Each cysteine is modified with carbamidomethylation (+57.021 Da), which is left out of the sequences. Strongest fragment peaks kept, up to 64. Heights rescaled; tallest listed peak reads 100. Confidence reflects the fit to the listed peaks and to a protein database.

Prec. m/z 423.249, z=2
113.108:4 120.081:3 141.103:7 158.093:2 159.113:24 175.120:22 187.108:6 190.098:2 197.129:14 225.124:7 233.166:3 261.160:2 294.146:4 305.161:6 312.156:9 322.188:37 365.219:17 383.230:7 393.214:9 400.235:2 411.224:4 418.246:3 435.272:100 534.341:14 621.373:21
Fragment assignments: 175.120: y1; 322.188: y2; 435.272: y3; 534.341: y4; 621.373: y5; 225.124: b2; 312.156: b3; 411.224: b4; 158.093: y1-17; 305.161: y2-17; 418.246: y3-17; 294.146: b3-18; 393.214: b4-18; 197.129: a2; 383.230: a4; 159.113: int. SV-28; 187.108: int. SV; 233.166: int. LF-28; 261.160: int. LF; 120.081: immonium F
Putative IDs: {"(-17.03)-QLSVLFR": "99%"}
Mods: cyclisation to pyroglutamate on the N-terminus | Formula: C40H64N10O10 | Calculated monoisotopic mass: 844.4807 Da | Matched intensity: 90% | Backbone bonds with an ion: 5 of 6 | Species: Homo sapiens | Precursor neutral mass: 844.483 Da | Order not fixed by the main ion series: Q1-L2

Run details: The sample was obtained from Homo sapiens. Protein digestion was performed with trypsin. Ion dissociation was performed by HCD.